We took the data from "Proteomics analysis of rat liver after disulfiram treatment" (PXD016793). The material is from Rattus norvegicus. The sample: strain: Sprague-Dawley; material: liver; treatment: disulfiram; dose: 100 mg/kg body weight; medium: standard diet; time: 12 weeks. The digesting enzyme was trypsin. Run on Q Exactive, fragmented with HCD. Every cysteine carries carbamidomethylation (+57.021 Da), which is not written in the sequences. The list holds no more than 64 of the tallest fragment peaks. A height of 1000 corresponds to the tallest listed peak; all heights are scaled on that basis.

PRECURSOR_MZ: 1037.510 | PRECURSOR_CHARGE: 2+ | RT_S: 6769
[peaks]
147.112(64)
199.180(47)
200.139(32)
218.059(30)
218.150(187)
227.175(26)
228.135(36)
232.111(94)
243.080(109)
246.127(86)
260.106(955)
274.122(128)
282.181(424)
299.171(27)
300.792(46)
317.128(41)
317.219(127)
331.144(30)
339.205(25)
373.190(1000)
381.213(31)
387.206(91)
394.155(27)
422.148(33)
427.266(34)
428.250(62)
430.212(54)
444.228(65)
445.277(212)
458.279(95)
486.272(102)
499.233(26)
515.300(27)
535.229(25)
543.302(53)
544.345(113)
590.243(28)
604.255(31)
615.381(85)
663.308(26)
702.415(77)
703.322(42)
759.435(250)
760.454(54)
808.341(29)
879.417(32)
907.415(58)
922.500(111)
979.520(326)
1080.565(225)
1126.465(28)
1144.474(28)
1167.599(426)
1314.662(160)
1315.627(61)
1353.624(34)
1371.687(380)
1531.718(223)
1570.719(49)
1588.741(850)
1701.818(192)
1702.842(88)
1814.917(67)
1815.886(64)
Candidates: {"VCLIGCGFSTGYGSAVQVAK": "99%"}
Calculated monoisotopic mass: 2073.0023 Da
Matched intensity: 85%
Cleavages seen: 18 of 19
Order not fixed by the main ion series: V1-C2
What each peak is: 147.11 [y1]; 199.18 [LI-CO internal]; 200.14 [y2-H2O]; 218.06 [GC internal]; 218.15 [y2]; 227.18 [LI internal]; 228.14 [VQ internal]; 232.11 [a2]; 246.13 [CL-CO internal]; 260.11 [b2]; 274.12 [CL internal]; 299.17 [AVQ internal]; 317.22 [y3]; 331.14 [IGC internal]; 373.19 [b3]; 387.21 [CLI internal]; 422.15 [GCGF internal]; 427.27 [y4-H2O]; 428.25 [y4-NH3]; 444.23 [CLIG internal]; 445.28 [y4]; 458.28 [a4]; 486.27 [b4]; 515.30 [a5]; 543.30 [b5]; 544.35 [y5]; 615.38 [y6]; 702.42 [y7]; 703.32 [b6]; 759.44 [y8]; 879.42 [a8]; 907.42 [b8]; 922.50 [y9]; 979.52 [y10]; 1080.57 [y11]; 1167.60 [y12]; 1314.66 [y13]; 1371.69 [y14]; 1531.72 [y15]; 1570.72 [y16-H2O]; 1588.74 [y16]; 1701.82 [y17]; 1814.92 [y18]